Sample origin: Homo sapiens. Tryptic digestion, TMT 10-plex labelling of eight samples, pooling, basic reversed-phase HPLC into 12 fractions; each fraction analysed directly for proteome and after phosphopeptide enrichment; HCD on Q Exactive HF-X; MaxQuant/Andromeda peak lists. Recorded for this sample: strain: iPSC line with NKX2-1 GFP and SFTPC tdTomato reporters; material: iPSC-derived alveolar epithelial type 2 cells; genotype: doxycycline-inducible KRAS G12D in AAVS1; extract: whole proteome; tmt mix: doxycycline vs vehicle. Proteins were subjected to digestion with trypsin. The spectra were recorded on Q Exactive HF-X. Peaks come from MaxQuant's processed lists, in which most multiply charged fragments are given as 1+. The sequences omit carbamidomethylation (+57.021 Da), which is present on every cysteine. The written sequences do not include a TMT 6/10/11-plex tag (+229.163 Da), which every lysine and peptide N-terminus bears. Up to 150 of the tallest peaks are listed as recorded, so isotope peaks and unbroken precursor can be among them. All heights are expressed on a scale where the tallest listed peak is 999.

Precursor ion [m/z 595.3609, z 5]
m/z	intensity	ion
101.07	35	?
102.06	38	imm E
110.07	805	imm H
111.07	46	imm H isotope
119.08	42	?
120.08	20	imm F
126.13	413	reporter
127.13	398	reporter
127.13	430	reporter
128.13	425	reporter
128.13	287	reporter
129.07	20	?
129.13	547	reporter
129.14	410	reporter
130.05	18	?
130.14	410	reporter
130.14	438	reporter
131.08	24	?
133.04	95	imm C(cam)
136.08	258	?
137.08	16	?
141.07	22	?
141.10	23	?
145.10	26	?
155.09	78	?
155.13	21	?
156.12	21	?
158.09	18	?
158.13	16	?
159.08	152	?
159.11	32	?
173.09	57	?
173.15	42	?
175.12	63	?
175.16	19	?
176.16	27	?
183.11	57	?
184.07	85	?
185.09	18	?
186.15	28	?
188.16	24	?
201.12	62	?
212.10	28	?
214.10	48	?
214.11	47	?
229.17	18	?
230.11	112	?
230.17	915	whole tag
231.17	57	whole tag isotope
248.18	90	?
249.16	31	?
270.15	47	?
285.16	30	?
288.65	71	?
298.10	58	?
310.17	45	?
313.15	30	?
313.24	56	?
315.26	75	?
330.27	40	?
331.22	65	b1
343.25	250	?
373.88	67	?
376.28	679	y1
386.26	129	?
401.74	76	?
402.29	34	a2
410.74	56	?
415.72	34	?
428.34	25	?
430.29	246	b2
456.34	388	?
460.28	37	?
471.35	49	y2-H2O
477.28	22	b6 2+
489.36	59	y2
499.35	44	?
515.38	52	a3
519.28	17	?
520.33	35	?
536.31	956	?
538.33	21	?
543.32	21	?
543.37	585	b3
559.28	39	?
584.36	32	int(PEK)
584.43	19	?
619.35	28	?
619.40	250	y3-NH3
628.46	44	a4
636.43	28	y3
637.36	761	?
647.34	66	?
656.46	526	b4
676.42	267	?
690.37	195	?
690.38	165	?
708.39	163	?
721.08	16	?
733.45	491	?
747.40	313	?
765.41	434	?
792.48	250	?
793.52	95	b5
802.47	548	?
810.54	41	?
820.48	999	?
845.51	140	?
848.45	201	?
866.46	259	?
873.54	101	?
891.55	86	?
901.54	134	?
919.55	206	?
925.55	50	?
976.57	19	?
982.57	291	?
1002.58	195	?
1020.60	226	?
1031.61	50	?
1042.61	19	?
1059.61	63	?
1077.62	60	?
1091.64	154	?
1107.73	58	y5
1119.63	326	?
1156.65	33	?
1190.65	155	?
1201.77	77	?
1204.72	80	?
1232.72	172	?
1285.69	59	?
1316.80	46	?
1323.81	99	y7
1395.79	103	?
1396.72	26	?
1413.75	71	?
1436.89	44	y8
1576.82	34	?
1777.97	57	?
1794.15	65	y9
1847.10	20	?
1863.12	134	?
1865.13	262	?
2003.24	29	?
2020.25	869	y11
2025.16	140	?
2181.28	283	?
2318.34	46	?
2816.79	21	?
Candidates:
1) TVLIHCPEKISENKFLK: high, 99%
PTMs: only the fixed ones
Formula: C125[13C]16H234N28[15N]4O34S
Theoretical neutral mass: 2971.7704 Da
Cleavages seen: 13 of 16
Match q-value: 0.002
Species: Homo sapiens
Order not fixed by the main ion series: P7-E8, S11-E12, N13-K14